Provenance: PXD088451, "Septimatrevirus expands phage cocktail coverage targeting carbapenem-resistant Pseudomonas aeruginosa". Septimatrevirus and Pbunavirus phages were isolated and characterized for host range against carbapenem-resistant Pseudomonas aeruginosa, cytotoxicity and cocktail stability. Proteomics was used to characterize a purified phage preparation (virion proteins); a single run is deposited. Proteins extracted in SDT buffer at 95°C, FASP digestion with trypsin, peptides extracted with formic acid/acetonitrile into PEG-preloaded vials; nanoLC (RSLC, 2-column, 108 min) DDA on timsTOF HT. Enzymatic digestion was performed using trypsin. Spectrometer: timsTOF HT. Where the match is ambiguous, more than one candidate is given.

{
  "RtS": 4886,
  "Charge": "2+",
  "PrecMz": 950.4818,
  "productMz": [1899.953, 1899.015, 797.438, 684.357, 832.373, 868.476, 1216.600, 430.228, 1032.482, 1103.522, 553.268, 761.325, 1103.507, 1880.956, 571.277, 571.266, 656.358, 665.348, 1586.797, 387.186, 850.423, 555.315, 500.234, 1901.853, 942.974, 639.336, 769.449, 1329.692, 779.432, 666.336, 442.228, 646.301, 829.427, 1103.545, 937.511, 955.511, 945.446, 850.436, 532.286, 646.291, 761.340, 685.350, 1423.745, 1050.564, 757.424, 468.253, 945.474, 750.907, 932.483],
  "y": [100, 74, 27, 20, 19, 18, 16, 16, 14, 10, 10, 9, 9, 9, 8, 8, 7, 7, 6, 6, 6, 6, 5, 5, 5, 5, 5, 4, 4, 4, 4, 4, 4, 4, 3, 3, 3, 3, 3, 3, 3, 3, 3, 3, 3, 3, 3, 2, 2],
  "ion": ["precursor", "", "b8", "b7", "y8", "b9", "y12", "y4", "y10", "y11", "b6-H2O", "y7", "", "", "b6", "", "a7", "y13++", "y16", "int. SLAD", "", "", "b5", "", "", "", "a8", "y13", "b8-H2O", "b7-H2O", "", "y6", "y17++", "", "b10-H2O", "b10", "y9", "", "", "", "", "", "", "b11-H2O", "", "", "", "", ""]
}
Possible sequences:
- ELAEGALLASLADDTPEGK (very high)
Mods: none; Chemical formula: C81H134N20O32; Calculated mass: 1898.9473 Da; Error: +0.9 ppm; Backbone bonds with an ion: 12 of 18; Neutral mass: 1898.949 Da